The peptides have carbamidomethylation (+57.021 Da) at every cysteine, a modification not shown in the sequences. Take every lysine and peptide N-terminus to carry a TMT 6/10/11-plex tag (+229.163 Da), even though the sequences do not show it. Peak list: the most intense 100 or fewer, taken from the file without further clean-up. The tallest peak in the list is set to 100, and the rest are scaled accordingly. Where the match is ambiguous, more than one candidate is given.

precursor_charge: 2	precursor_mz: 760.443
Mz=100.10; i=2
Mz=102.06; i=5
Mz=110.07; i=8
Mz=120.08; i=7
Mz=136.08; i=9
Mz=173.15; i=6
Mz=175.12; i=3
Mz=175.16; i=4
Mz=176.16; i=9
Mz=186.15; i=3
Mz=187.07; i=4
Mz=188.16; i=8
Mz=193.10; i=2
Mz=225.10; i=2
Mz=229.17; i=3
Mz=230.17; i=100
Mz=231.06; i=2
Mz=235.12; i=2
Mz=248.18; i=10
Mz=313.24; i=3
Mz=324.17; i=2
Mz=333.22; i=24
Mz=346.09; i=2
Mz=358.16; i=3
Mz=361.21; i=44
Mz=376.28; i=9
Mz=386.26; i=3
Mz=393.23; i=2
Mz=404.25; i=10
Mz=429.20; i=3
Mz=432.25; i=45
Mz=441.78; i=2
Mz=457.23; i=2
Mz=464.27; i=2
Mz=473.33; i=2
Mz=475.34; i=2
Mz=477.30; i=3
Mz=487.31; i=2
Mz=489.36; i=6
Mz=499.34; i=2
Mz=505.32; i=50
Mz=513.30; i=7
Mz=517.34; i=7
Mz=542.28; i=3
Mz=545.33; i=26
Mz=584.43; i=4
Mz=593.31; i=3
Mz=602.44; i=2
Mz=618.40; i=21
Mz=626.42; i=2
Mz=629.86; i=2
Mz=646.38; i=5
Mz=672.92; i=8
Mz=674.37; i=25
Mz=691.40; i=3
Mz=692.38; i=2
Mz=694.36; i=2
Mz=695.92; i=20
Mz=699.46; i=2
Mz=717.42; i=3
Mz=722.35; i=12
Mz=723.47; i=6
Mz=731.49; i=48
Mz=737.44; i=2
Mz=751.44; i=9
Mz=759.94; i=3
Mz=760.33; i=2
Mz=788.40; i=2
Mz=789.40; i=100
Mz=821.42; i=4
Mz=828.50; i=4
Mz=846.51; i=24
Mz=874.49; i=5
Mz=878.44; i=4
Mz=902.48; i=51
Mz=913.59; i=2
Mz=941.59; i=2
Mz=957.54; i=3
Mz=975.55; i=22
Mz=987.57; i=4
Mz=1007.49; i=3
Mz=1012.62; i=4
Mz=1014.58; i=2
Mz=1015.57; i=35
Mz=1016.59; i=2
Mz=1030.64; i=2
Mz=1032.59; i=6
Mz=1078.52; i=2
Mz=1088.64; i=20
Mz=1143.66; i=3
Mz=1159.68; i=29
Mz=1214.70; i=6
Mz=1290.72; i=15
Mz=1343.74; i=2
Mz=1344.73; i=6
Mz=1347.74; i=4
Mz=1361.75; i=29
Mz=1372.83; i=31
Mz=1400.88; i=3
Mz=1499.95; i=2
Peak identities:
505.32  y2 +KE
618.40  y3 +I
731.49  y4 +L
846.51  y5 +D
975.55  y6 +E
1088.64  y7 +L
1159.68  y8 +A
361.21  b1 +M
432.25  b2 +A
545.33  b3 +L
674.37  b4 +E
789.40  b5 +D
902.48  b6 +L
1015.57  b7 +I
1372.83  b8 +K
487.31  y2-H2O
828.50  y5-H2O
957.54  y6-H2O
333.22  a1
404.25  a2
517.34  a3
646.38  a4
874.49  a6
987.57  a7
751.44  prec-H2O^2
358.16  internal-LED
429.20  internal-ALED
584.43  internal-LIK
699.46  internal-DLIK
102.06  immonium E
230.17  intact tag
Best candidate: MALEDLIKE (0.99)
Modifications: only the fixed ones | Chemical formula: C62[13C]8H120N12[15N]2O20S | Theoretical neutral mass: 1518.8733 Da | Backbone bonds with an ion: 8 of 8 | Species: Staphylococcus aureus | Stretches of unproven order: none

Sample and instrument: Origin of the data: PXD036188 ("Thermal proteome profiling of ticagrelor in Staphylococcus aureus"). Sample species: Staphylococcus aureus. Conditions of this sample: tmt mix: ticagrelor doses and temperatures (2D thermal proteome profiling). Cleavage enzyme: trypsin. These spectra were measured on Q Exactive.